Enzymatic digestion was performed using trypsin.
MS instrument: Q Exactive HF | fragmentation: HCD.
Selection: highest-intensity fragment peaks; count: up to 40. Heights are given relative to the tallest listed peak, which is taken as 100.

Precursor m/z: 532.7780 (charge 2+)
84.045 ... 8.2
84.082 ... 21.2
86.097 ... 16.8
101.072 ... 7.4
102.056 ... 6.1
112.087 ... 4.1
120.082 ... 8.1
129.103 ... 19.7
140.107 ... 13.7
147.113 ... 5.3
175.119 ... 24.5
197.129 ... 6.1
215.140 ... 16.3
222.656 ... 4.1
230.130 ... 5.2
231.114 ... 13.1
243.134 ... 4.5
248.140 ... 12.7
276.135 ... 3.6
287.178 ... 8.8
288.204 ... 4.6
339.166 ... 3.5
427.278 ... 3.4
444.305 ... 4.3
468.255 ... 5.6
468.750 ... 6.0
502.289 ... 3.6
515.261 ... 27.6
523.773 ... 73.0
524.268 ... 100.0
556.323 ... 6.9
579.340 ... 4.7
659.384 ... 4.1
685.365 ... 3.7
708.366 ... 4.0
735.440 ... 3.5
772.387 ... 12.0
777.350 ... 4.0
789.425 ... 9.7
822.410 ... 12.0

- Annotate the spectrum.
  84.05 Imm-E-H2O; 86.10 Imm-L/I; 101.07 a1; 102.06 Imm-E; 112.09 Imm-R-NH3; 120.08 Imm-F; 175.12 y1; 248.14 a2; 276.14 b2; 287.18 y4^2+; 288.20 y2; 427.28 y3-NH3; 444.31 y3; 468.75 y7^2+; 523.77 precursor-H2O^2+; 524.27 precursor-NH3^2+; 556.32 y4-NH3; 685.37 y5-NH3; 777.35 b6; 789.43 y6

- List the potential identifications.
  QFSEERIR
ID confidence: almost certain
Close rivals: n/a

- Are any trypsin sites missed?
  The missed-cleavage count is 1, with no cut after R6.